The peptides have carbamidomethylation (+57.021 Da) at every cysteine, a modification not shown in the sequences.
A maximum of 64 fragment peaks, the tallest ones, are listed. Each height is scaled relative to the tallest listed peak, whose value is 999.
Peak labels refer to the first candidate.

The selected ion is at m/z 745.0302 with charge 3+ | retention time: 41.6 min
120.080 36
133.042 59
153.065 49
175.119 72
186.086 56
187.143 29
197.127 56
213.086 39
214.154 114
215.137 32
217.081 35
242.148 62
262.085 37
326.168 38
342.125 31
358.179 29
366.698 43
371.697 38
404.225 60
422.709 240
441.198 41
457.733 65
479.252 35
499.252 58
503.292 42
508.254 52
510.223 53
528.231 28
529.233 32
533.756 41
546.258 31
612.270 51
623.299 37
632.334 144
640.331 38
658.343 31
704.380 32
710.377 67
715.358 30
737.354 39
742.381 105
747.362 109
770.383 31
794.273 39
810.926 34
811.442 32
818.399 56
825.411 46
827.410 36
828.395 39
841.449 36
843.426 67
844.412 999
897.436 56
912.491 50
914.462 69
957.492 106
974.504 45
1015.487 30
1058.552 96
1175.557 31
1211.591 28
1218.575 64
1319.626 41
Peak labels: 175.119 = y1; 404.225 = y3; 503.292 = y4; 632.334 = y5; 747.362 = y6; 844.412 = y7; 422.709 = y7^2+; 957.492 = y8; 479.252 = y8^2+; 1058.552 = y9; 1218.575 = y10; 1319.626 = y11; 242.148 = b2; 658.343 = b6; 715.358 = b7; 843.426 = b8; 914.462 = b9; 1015.487 = b10; 326.168 = b3-NH3; 441.198 = b4-NH3; 528.231 = b5-NH3; 640.331 = b6-H2O; 825.411 = b8-H2O; 897.436 = b9-NH3; 214.154 = a2; 186.086 = int GQ; 187.143 = int IT-CO; 197.127 = int IT-H2O; 213.086 = int PD; 215.137 = int IT; 217.081 = int TD; 262.085 = int TC; 133.042 = C(cam) immonium
Match: QITDSLGQATCTLPDEVTQR
Confidence: 0.99
Elemental formula: C91H153N27O36S | Calculated mass: 2232.0692 Da | Error: -0.2 ppm | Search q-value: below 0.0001 | Source protein: Structural maintenance of chromosomes protein 4 (smc-4, Q20060) | Taxon: Caenorhabditis elegans | Neutral mass: 2232.069 Da | Stretches of unproven order: Q1-I2, T3-L6, T18-Q19

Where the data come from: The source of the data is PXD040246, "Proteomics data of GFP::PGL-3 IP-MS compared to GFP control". The material is from Caenorhabditis elegans. Experimental condition: material: embryos; treatment: heat stress (26 °C); extract: GFP-Trap immunoprecipitation. The proteins were cleaved with trypsin. For these measurements the instrument was Orbitrap Exploris 480 and fragmentation was done by HCD.